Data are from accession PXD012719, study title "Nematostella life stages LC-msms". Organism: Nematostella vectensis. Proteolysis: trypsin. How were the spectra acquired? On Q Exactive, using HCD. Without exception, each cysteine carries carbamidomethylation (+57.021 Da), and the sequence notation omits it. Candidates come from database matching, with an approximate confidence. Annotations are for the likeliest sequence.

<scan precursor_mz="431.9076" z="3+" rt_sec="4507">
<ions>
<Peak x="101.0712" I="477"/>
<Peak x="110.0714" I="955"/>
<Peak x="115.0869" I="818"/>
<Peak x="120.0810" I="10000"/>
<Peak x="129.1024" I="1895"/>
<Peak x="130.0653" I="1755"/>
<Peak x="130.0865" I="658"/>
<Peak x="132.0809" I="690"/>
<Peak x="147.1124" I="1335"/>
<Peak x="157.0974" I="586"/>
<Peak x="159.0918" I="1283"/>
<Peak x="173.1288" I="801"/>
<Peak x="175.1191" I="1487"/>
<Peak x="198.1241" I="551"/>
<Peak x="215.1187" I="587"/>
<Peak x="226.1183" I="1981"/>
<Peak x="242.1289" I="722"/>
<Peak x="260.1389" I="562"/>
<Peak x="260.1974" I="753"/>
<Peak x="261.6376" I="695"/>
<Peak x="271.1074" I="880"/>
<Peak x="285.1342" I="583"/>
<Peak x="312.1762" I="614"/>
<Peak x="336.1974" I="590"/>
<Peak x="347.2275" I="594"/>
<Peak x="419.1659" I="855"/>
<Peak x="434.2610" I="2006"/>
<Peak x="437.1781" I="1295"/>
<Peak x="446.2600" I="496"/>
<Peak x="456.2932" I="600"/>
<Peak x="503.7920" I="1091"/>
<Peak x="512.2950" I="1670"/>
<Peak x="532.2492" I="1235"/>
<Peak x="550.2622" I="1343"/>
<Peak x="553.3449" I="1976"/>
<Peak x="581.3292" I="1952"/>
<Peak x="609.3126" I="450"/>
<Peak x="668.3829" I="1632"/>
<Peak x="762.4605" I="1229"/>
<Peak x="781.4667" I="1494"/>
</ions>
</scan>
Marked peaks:
| m/z | ion |
|---|---|
| 175.1191 | y1 |
| 312.1762 | y2 |
| 512.2950 | y4 |
| 668.3829 | y6 |
| 781.4667 | y7 |
| 503.7920 | y9²⁺ |
| 336.1974 | y9³⁺ |
| 446.2600 | y8-H2O²⁺ |
| 260.1389 | a2 |
| 101.0712 | imm(Q) |
| 110.0714 | imm(H) |
| 159.0918 | imm(W) |
Assignment: WTPQLGVSLHR (confidence 99%)
Elemental formula: C59H92N18O15 | Mass error: +1.6 ppm | Share of listed intensity explained: 24% | Organism: Nematostella vectensis | Precursor neutral mass: 1292.701 Da | Stretches of unproven order: W1-T2, P3-Q4, G6-V7, S8-L9